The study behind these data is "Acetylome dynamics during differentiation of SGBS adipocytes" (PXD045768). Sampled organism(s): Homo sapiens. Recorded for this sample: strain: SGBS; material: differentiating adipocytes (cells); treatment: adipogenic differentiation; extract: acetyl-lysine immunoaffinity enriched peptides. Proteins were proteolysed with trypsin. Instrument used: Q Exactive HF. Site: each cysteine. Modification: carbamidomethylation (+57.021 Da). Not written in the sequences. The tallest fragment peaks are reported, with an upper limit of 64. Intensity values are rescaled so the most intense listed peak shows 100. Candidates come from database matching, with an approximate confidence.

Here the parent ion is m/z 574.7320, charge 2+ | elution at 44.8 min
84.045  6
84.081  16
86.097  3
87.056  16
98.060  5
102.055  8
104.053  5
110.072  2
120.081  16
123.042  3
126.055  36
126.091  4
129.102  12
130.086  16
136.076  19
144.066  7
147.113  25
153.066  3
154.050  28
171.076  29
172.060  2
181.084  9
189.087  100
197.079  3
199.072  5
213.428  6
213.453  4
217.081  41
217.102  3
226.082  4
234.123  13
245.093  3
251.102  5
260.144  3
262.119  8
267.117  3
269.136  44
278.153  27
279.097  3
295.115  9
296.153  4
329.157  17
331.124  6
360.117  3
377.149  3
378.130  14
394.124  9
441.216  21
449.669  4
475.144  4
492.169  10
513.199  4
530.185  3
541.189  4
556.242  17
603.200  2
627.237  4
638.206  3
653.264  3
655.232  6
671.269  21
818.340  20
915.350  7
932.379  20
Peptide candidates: {"SENFDDYMK": "secure"}
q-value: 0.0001; Precursor neutral mass: 1147.449 Da
Peak labels: 84.045 (imm(E-H2O)), 84.081 (imm(K-NH3)), 87.056 (imm(N)), 102.055 (imm(E)), 104.053 (imm(M)), 120.081 (imm(F)), 129.102 (y1-H2O), 130.086 (y1-NH3), 136.076 (imm(Y)), 147.113 (y1), 189.087 (a2), 199.072 (b2-H2O), 217.081 (b2), 234.123 (internal-NF-CO), 251.102 (internal-DY-CO), 260.144 (y2-H2O), 262.119 (internal-NF), 278.153 (y2), 279.097 (internal-DY), 331.124 (b3), 378.130 (internal-FDD), 394.124 (internal-DDY), 441.216 (y3), 492.169 (internal-NFDD), 541.189 (internal-FDDY), 556.242 (y4), 653.264 (y5-H2O), 671.269 (y5), 818.340 (y6), 915.350 (y7-NH3), 932.379 (y7)